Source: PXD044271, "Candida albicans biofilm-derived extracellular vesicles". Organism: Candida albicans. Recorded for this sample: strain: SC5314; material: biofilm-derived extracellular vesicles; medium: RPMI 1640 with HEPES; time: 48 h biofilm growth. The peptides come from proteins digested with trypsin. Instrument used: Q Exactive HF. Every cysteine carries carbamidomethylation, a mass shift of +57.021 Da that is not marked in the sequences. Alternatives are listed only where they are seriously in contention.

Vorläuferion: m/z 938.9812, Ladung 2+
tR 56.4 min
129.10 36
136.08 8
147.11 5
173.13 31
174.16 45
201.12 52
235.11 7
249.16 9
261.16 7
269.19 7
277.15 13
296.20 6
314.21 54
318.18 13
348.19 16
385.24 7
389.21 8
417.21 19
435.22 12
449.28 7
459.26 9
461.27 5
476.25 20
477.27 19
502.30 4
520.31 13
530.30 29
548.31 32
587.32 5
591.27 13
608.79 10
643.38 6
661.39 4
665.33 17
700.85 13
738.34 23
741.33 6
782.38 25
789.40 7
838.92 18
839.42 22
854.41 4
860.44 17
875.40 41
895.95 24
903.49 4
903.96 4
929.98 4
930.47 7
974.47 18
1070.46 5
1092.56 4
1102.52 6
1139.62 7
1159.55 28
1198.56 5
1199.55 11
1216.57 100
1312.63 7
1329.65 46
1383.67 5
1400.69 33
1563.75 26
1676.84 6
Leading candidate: SIIYALGGQVHFDSAGNK
Estimated confidence: very high
Modifications: none | Calculated monoisotopic mass: 1875.9479 Da | Explained intensity: 84% | Bonds covered: 16 of 17 | From protein: Secreted aspartic protease 6 (SAP6, Q5AC08)
Identified fragments: 1216.57 is y12, 314.21 is b3, 201.12 is b2, 1329.65 is y13, 875.40 is y8, 129.10 is y1-18, 1400.69 is y14, 548.31 is b5, 173.13 is a2, 530.30 is b5-18, 1159.55 is y11, 1563.75 is y15, 782.38 is y15^2+, 738.34 is y7, 839.42 is y16^2+ isotope, 476.25 is y5, 477.27 is b4, 838.92 is y16^2+, 974.47 is y9, 665.33 is y13^2+, 348.19 is internal IYA, 318.18 is y3, 700.85 is y14^2+, 277.15 is internal IY, 520.31 is a5, 591.27 is y6, 1199.55 is y12-17, 608.79 is y12^2+, 459.26 is b4-18, 249.16 is internal IY-28, 136.08 is imm. Y, 389.21 is y4, 930.47 is precursor-17^2+, 449.28 is a4, 1139.62 is b11, 235.11 is internal YA, 1312.63 is y13-17, 261.16 is y2, 296.20 is b3-18, 1676.84 is y16, 1102.52 is y10, 643.38 is b6-18, 1198.56 is y12-18, 147.11 is y1, 461.27 is internal IIYA, 1383.67 is y14-17, 903.49 is b9, 929.98 is precursor-18^2+, 661.39 is b6